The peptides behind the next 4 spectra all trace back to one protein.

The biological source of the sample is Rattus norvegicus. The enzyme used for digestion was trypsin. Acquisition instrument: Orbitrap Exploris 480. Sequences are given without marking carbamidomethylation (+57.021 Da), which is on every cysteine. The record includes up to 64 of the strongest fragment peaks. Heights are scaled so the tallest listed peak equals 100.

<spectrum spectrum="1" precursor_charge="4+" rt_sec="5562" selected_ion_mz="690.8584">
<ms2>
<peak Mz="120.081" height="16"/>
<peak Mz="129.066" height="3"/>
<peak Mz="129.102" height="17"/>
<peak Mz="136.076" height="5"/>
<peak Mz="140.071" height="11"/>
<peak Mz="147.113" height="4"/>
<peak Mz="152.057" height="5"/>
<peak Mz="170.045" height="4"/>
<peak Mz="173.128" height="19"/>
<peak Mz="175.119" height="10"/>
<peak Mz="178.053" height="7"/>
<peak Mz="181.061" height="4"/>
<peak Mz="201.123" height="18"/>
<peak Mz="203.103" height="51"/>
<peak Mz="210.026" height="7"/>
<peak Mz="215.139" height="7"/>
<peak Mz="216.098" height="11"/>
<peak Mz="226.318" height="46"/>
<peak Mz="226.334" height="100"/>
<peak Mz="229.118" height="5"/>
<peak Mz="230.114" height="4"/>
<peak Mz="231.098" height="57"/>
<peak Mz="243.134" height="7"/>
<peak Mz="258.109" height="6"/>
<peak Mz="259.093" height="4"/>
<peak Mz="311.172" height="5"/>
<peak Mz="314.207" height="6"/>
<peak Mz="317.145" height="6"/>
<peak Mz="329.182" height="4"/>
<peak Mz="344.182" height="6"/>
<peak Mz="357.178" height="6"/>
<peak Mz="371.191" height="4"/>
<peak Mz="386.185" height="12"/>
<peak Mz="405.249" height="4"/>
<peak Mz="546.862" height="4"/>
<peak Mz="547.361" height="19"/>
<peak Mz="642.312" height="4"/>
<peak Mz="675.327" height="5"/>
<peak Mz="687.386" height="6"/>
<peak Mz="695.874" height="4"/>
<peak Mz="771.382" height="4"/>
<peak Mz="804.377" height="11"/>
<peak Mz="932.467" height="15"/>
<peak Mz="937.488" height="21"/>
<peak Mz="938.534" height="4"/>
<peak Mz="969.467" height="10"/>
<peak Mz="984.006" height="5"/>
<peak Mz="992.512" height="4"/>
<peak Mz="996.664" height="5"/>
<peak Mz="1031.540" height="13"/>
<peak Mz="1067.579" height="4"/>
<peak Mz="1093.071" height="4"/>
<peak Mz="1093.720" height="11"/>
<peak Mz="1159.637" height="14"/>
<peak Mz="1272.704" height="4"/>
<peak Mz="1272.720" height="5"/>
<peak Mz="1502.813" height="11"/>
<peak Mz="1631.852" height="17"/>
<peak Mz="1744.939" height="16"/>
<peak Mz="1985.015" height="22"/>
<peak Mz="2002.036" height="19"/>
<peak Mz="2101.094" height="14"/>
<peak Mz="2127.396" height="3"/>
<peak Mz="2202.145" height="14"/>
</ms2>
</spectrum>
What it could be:
1. TELSQTVQELEETLKVKEEEIER | almost certain, 99%
Marked peaks:
m/z 175.119: y1 +R
m/z 675.327: y5
m/z 804.377: y6 +E
m/z 932.467: y7 +K
m/z 1031.540: y8 +V
m/z 1159.637: y9 +K
m/z 1272.720: y10 +L
m/z 687.386: y11++ +T
m/z 1502.813: y12 +E
m/z 1631.852: y13 +E
m/z 1744.939: y14 +L
m/z 937.488: y15++ +E
m/z 2002.036: y16 +Q
m/z 2101.094: y17 +V
m/z 2202.145: y18 +T
m/z 231.098: b2 +TE
m/z 344.182: b3 +L
m/z 1985.015: y16-NH3
m/z 992.512: y16-H2O++
m/z 1093.071: y18-NH3++
m/z 642.312: b6-H2O
m/z 203.103: a2
m/z 173.128: int. LS-CO
m/z 201.123: int. LS
m/z 215.139: int. TL
m/z 216.098: int. SQ
m/z 230.114: int. QT
m/z 243.134: int. EL
m/z 258.109: int. QE
m/z 259.093: int. EE
m/z 311.172: int. LSQ-H2O
m/z 317.145: int. SQT
m/z 329.182: int. LSQ
m/z 357.178: int. VQE
m/z 371.191: int. QEL

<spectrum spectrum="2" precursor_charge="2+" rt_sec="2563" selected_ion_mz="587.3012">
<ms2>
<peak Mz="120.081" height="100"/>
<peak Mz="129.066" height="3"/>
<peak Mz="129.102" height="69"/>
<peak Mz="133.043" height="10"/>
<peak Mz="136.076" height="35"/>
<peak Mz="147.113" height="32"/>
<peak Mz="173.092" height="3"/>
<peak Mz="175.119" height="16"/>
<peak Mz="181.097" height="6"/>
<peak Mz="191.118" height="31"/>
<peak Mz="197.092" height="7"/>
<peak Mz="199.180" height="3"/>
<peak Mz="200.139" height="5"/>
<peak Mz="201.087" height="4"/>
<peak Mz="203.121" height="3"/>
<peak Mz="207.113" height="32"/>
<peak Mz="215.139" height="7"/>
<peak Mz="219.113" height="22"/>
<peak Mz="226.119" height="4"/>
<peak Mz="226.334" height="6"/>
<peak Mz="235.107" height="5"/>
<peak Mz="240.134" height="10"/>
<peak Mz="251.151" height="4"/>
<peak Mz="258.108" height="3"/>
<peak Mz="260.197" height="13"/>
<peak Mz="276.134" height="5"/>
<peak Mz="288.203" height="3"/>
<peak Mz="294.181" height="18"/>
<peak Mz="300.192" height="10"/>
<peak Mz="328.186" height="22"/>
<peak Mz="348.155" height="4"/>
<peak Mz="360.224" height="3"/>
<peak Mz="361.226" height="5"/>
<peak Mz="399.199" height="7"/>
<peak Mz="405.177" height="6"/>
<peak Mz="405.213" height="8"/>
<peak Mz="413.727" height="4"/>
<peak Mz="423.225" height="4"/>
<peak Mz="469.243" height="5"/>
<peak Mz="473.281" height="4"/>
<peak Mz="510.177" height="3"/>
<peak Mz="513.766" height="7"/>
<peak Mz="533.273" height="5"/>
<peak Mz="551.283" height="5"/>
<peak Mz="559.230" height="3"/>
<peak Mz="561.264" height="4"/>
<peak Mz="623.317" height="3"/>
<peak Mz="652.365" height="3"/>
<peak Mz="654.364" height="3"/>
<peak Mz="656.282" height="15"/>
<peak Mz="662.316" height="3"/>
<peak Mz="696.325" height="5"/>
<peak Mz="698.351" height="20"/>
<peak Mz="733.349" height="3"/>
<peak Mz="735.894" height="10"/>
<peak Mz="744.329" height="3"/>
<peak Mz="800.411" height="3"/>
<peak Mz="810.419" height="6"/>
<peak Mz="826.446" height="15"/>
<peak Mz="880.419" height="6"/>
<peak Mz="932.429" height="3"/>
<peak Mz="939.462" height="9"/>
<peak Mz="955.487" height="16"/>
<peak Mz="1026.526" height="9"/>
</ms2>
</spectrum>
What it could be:
1. FAEKFQEFK | almost certain, 99%
Marked peaks:
m/z 147.113: y1 +K
m/z 294.181: y2 +F
m/z 423.225: y3 +E
m/z 551.283: y4 +Q
m/z 698.351: y5 +F
m/z 826.446: y6 +K
m/z 413.727: y6++
m/z 955.487: y7 +E
m/z 1026.526: y8 +A
m/z 513.766: y8++
m/z 219.113: b2 +FA
m/z 348.155: b3 +E
m/z 623.317: b5 +KF
m/z 880.419: b7 +QE
m/z 129.102: y1-H2O
m/z 405.213: y3-H2O
m/z 533.273: y4-H2O
m/z 469.243: y7-H2O++
m/z 191.118: a2
m/z 173.092: int. AE-CO
m/z 201.087: int. AE
m/z 258.108: int. QE
m/z 276.134: int. FQ
m/z 405.177: int. FQE
m/z 120.081: imm F

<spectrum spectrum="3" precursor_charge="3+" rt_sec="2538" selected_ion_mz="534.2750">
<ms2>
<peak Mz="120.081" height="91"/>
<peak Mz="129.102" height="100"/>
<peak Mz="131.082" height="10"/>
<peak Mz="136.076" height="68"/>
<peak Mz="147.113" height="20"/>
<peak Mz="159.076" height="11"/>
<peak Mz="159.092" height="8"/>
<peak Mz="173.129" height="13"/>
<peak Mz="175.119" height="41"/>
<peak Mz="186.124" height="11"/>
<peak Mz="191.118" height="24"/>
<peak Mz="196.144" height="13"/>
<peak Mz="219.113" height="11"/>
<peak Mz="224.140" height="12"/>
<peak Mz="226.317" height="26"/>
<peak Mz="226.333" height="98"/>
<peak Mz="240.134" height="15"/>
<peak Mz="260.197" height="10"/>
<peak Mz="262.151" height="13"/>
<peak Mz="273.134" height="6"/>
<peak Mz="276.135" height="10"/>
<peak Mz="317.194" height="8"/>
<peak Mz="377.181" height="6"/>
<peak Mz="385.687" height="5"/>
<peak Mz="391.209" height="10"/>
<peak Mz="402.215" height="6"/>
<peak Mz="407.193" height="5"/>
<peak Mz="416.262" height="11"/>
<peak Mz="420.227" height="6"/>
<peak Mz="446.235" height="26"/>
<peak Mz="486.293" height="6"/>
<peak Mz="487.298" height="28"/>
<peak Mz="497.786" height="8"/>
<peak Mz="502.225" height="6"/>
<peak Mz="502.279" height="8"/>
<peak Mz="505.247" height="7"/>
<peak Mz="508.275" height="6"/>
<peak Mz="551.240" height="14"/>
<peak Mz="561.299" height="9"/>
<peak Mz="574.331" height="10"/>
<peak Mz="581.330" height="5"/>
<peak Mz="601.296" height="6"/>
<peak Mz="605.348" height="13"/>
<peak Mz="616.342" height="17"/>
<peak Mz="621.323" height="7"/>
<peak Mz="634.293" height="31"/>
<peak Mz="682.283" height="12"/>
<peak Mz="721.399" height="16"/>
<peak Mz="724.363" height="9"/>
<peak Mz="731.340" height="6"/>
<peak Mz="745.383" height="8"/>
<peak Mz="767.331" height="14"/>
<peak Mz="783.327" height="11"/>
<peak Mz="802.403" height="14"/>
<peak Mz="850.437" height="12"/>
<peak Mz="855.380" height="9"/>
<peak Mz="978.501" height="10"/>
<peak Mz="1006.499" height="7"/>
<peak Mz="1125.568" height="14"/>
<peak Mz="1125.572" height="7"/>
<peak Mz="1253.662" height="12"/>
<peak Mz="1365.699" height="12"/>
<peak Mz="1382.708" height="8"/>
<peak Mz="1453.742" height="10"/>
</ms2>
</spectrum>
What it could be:
1. FAEKFQEFKEAAR | almost certain, 99%
Marked peaks:
m/z 175.119: y1 +R
m/z 317.194: y3 +AA
m/z 446.235: y4 +E
m/z 574.331: y5 +K
m/z 721.399: y6 +F
m/z 850.437: y7 +E
m/z 978.501: y8 +Q
m/z 1125.568: y9 +F
m/z 1253.662: y10 +K
m/z 1382.708: y11 +E
m/z 1453.742: y12 +A
m/z 219.113: b2 +FA
m/z 505.247: b8-H2O++
m/z 191.118: a2
m/z 120.081: imm F

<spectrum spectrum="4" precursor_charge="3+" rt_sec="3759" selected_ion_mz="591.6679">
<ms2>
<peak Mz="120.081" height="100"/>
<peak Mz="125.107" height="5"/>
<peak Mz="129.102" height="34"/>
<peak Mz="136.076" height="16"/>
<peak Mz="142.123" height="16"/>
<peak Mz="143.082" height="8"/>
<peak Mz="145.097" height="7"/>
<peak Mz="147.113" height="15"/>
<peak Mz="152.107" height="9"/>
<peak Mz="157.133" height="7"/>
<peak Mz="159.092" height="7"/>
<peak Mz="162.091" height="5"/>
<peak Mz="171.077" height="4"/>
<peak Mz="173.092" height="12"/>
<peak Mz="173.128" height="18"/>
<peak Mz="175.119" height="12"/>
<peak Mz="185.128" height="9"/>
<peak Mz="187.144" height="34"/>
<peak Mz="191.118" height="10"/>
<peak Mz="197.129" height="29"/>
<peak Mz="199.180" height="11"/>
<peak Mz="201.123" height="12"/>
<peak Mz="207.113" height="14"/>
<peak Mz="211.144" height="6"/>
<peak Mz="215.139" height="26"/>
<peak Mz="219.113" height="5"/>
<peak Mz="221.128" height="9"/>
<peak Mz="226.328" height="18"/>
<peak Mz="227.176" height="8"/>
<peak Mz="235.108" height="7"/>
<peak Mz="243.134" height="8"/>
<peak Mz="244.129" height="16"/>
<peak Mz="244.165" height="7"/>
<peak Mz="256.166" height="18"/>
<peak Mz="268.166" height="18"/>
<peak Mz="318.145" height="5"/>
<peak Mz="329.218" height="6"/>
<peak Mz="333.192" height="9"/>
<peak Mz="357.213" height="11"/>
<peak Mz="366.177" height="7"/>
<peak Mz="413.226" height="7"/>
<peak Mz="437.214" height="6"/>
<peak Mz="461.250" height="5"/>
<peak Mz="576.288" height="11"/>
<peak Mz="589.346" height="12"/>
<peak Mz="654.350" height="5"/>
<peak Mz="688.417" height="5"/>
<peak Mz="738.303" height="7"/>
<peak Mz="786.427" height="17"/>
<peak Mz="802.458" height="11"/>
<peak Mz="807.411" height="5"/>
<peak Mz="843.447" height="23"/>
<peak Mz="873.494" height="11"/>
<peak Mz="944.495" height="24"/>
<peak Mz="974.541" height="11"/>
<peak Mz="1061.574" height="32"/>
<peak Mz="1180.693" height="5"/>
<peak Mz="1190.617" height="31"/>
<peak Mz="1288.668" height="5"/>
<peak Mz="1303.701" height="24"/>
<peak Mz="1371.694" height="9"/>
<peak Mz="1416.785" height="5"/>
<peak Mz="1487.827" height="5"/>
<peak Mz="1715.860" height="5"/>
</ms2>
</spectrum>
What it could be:
1. LTAALLESTANVKQWK | almost certain, 99%
Marked peaks:
m/z 147.113: y1 +K
m/z 333.192: y2 +W
m/z 461.250: y3 +Q
m/z 589.346: y4 +K
m/z 688.417: y5 +V
m/z 802.458: y6 +N
m/z 873.494: y7 +A
m/z 974.541: y8 +T
m/z 1061.574: y9 +S
m/z 1190.617: y10 +E
m/z 1303.701: y11 +L
m/z 1416.785: y12 +L
m/z 1487.827: y13 +A
m/z 215.139: b2 +LT
m/z 357.213: b4 +AA
m/z 129.102: y1-H2O
m/z 197.129: b2-H2O
m/z 268.166: b3-H2O
m/z 187.144: a2
m/z 329.218: a4
m/z 244.129: int. TAA
m/z 256.166: int. AAL
m/z 159.092: imm W
Probable second peptide in the scan: FSTFSGSITGPLYTHR [z=3] - y1 175.119, b2 235.108, y3 413.226, y4 576.288, y6 786.427, y7 843.447, y8 944.495, y12 1288.668

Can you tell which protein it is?
Homer protein homolog 1 (Homer1, Q9Z214).

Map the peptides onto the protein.
FAEKFQEFK (99-107), FAEKFQEFKEAAR (99-111), LTAALLESTANVKQWK (209-224), TELSQTVQELEETLKVKEEEIER (259-281).

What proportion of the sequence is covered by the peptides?
The protein has 366 residues and they cover 52 of them (14%).